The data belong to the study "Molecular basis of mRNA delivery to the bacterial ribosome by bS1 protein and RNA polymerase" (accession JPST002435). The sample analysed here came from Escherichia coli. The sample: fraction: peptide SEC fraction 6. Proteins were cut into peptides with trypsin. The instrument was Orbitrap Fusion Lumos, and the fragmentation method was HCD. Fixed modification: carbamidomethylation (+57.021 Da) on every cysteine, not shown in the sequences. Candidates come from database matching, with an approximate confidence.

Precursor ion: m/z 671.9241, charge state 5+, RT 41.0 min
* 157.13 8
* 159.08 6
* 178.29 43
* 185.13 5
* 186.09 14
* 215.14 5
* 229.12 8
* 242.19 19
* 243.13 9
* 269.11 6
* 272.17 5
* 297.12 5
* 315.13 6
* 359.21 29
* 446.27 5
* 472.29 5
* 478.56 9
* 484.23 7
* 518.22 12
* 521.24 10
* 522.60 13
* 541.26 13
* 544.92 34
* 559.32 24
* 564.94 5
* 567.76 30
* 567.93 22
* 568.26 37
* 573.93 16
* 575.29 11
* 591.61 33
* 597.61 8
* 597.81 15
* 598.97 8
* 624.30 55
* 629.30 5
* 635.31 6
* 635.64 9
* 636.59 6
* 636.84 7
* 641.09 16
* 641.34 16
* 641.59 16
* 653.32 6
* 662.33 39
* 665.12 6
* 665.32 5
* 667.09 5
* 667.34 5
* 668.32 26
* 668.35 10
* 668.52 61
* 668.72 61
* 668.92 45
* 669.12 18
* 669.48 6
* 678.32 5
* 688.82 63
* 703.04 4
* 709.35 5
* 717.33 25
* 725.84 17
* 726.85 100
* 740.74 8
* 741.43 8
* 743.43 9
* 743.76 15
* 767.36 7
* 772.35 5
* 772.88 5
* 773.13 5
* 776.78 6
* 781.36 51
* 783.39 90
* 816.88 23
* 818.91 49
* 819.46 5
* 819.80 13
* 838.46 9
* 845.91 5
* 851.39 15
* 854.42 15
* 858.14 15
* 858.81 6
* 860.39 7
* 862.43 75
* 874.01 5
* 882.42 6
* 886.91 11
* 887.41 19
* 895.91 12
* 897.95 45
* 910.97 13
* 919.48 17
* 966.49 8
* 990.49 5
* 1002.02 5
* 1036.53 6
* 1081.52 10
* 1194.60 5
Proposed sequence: HMTADAAAHEVIEGQASALEELDDEYLKE(me)R
Assignment confidence: likely, 65%
Close rivals: HMTADAAAHEVIEGQASALEELDDEYLK(me)ER (long shot, 10%); HMTADAAAHEVIEGQASALEELDDE(me)YLKER (long shot, 5%)
The site of the modification is ambiguous.
Protein match: Phosphoenolpyruvate-protein phosphotransferase (ptsI, P08839); Location: 97-126; Taxon: Escherichia coli
Peak assignments (best match): 157.13: internal AL-CO, 159.08: internal AS, 185.13: internal AL, 186.09: internal GQ, 215.14: internal IE-CO, 229.12: internal EV, 242.19: internal LK, 243.13: internal IE, 269.11: b2, 297.12: internal EGQ-H2O, 315.13: internal EGQ, 446.27: y3, 478.56: b14^3, 518.22: b10^2, 521.24: b15^3, 522.60: y12^3, 541.26: y8^2, 544.92: b16^3, 567.76: b11^2, 568.26: b11^2 M+1, 573.93: b17^3, 575.29: y14^3, 597.61: b18^3, 597.81: y9^2, 598.97: y15^3, 624.30: b12^2, 635.31: b19^3, 635.64: b19^3 M+1, 653.32: y10-H2O^2, 662.33: y10^2, 668.32: p-H2O^5, 668.52: p-NH3^5, 668.72: p-NH3^5 M+1, 668.92: p-NH3^5 M+2, 669.12: p-NH3^5 M+3, 678.32: b20^3, 688.82: b13^2, 717.33: b14^2, 726.85: y11^2, 772.35: b15-H2O^2, 781.36: b15^2, 783.39: y12^2, 816.88: b16^2, 818.91: y13^2, 851.39: b17-H2O^2, 860.39: b17^2, 862.43: y14^2, 886.91: b18-H2O^2, 887.41: b18-NH3^2, 895.91: b18^2, 897.95: y15^2, 966.49: y7, 990.49: y17^2, 1081.52: y8, 1194.60: y9